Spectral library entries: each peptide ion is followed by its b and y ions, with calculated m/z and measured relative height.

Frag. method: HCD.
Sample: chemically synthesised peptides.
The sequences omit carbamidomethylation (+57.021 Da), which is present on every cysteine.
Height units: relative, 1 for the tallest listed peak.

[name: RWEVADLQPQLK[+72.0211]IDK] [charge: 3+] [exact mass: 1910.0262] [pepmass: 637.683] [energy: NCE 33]
MZ,RA,assignment
147.113,0.06,y1
262.140,0.05,y2
286.153,0.01,b4(2+)
321.672,0.01,b5(2+)
343.188,0.01,b2
375.224,0.04,y3
379.185,0.01,b6(2+)
408.745,0.01,y6(2+)
457.271,0.23,y7(2+)
472.230,0.08,b3
521.301,0.01,y8(2+)
571.299,0.13,b4
575.340,0.09,y4
642.336,0.11,b5
688.424,0.12,y5
757.363,1.00,b6
816.483,0.05,y6
870.447,0.21,b7
913.535,0.58,y7
998.505,0.17,b8
1041.594,0.01,y8

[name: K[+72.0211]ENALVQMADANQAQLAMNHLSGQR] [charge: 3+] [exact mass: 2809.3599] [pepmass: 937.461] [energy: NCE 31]
MZ,RA,assignment
175.119,1.00,y1
303.178,0.13,y2
330.166,0.72,b2
349.191,0.02,y6(2+)
360.199,0.27,y3
364.203,0.04,b6(2+)
406.212,0.08,y7(2+)
444.209,0.63,b3
447.231,0.96,y4
507.251,0.04,y9(2+)
515.246,0.85,b4
586.784,0.09,b10(2+)
627.822,0.04,y11(2+)
628.330,0.41,b5
663.341,0.10,y12(2+)
697.374,0.37,y6
727.398,0.38,b6
743.354,0.02,b13(2+)
784.392,0.24,y14(2+)
811.417,0.77,y7
819.910,0.18,y15(2+)
855.457,0.02,b7
877.424,0.23,y16(2+)
912.942,0.11,y17(2+)
942.457,0.57,y8
978.462,0.51,y18(2+)
1013.495,0.54,y9
1042.492,0.19,y19(2+)
1057.535,0.08,b9
1092.026,0.57,y20(2+)
1126.579,0.40,y10
1148.568,0.10,y21(2+)
1182.575,0.02,b21(2+)
1254.637,0.42,y11
1305.629,0.02,y24(2+)
1325.674,0.29,y12
1357.642,0.01,b12
1453.733,0.19,y13
1556.737,0.02,b14
1567.776,0.15,y14
1638.813,0.01,y15
1753.840,0.07,y16
1824.877,0.07,y17
1955.917,0.04,y18

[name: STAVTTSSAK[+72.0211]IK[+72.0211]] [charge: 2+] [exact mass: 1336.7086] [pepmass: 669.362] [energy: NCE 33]
MZ,RA,assignment
189.087,0.15,b2
219.134,0.02,y1
260.124,0.03,b3
359.193,0.07,b4
460.240,0.18,b5
539.803,0.09,y9(2+)
561.288,0.03,b6
648.320,0.04,b7
777.435,0.43,y6
878.483,1.00,y7
1006.505,0.07,b10
1078.599,0.26,y9
1149.636,0.21,y10

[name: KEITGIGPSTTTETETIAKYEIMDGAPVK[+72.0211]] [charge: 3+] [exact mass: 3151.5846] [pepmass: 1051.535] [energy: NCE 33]
MZ,RA,assignment
110.071,0.04,y1(2+)
258.145,0.02,b2
371.229,0.05,b3
415.255,1.00,y3
472.277,0.02,b4
919.466,0.03,y16(2+)
1135.559,0.06,y20(2+)
1227.601,0.28,y22(2+)
1256.112,0.05,y23(2+)
1312.654,0.08,y24(2+)
1322.666,0.05,y11
1334.157,0.21,b25(2+)

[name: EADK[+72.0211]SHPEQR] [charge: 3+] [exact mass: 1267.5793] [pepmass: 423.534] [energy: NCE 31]
MZ,RA,assignment
175.119,0.15,y1
201.087,0.02,b2
216.614,0.01,y3(2+)
265.140,0.33,y4(2+)
303.178,0.29,y2
333.670,0.16,y5(2+)
377.186,0.38,y6(2+)
432.220,0.09,y3
477.244,0.36,y7(2+)
529.273,1.00,y4
534.757,0.54,y8(2+)
570.276,0.09,y9(2+)
666.332,0.10,y5
753.364,0.14,y6
837.374,0.01,b7
953.480,0.01,y7

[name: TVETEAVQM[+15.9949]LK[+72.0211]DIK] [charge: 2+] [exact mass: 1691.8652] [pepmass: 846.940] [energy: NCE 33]
MZ,RA,assignment
147.113,0.47,y1
201.123,1.00,b2
260.197,0.36,y2
330.166,0.31,b3
375.224,0.37,y3
431.214,0.12,b4
482.263,0.04,y7(2+)
560.256,0.07,b5
575.340,0.39,y4
631.293,0.08,b6
688.424,0.22,y5
835.459,0.27,y6
963.518,0.45,y7
1062.586,0.34,y8
1133.623,0.46,y9
1262.666,0.15,y10
1363.714,0.22,y11
1492.756,0.16,y12

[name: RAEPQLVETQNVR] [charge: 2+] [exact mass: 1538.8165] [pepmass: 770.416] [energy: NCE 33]
MZ,RA,assignment
175.119,0.65,y1
228.146,0.09,b2
274.187,0.07,y2
348.195,0.06,b6(2+)
357.188,0.75,b3
388.230,0.04,y3
397.730,0.05,b7(2+)
512.775,0.09,b9(2+)
516.289,0.06,y4
582.299,0.10,b5
617.337,0.30,y5
695.383,0.14,b6
746.379,0.09,y6
794.452,0.30,b7
845.448,0.13,y7
923.495,0.40,b8
958.532,0.13,y8
1024.542,0.10,b9
1152.601,0.12,b10
1183.643,1.00,y10
1266.644,0.21,b11
1312.686,0.14,y11
1365.712,0.06,b12
1383.723,0.21,y12

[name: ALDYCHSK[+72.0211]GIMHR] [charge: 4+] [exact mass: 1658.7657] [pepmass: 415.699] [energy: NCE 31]
MZ,RA,assignment
175.119,1.00,y1
185.128,0.18,b2
222.113,0.10,y3(2+)
278.655,0.01,y4(2+)
307.166,0.03,y5(2+)
312.178,0.19,y2
346.515,0.05,y8(3+)
368.831,0.01,b9(3+)
443.218,0.51,y3
450.206,0.03,b11(3+)
450.740,0.02,y7(2+)
519.269,0.31,y8(2+)
530.250,0.01,y12(3+)
556.302,0.10,y4
613.324,0.33,y5
680.816,0.02,y10(2+)
813.440,0.10,y6
900.472,0.18,y7
1037.531,0.01,y8

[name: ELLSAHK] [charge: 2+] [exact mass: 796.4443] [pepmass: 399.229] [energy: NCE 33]
MZ,RA,assignment
147.113,0.11,y1
221.624,0.02,y4(2+)
243.134,0.17,b2
442.241,1.00,y4
443.250,0.19,b4
555.325,0.49,y5
668.409,0.02,y6

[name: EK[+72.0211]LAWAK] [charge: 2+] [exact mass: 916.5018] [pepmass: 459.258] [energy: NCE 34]
MZ,RA,assignment
147.113,1.00,y1
218.150,0.96,y2
330.166,0.16,b2
394.737,0.04,y6(2+)
404.229,0.77,y3
443.250,0.07,b3
475.266,0.97,y4
588.350,0.99,y5
788.466,0.07,y6

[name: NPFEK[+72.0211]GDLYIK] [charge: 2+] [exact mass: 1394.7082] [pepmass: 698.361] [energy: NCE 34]
MZ,RA,assignment
147.113,0.89,y1
212.103,0.31,b2
260.197,0.68,y2
359.171,0.40,b3
373.179,0.20,b6(2+)
423.260,0.40,y3
430.693,0.02,b7(2+)
454.758,0.11,y7(2+)
488.214,0.12,b4
536.344,0.52,y4
592.814,0.04,y9(2+)
641.340,0.40,y10(2+)
651.371,0.09,y5
688.330,0.05,b5
708.393,1.00,y6
745.352,0.02,b6
860.378,0.16,b7
908.509,0.87,y7
973.463,0.11,b8
1037.551,0.83,y8
1136.526,0.02,b9
1184.620,0.53,y9
1281.672,0.04,y10

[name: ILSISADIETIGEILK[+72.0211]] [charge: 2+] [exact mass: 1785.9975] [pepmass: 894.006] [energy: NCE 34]
MZ,RA,assignment
227.175,0.92,b2
314.207,0.82,b3
574.345,0.13,y4
631.366,0.73,y5
744.450,0.27,y6
845.498,0.48,y7
974.540,0.56,y8
1087.625,0.37,y9
1202.651,0.60,y10
1273.689,0.52,y11
1360.721,1.00,y12
1473.805,0.13,y13
1560.837,0.51,y14

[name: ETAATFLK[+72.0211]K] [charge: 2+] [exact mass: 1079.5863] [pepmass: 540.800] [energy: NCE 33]
MZ,RA,assignment
147.113,0.22,y1
231.098,0.18,b2
302.135,0.09,b3
304.194,0.03,y4(2+)
347.229,0.98,y2
354.718,0.04,y5(2+)
390.237,0.01,y6(2+)
460.313,0.60,y3
467.748,0.01,b8(2+)
476.279,0.03,y8(2+)
607.381,0.78,y4
708.429,1.00,y5
779.466,0.62,y6
850.503,0.62,y7
951.551,0.05,y8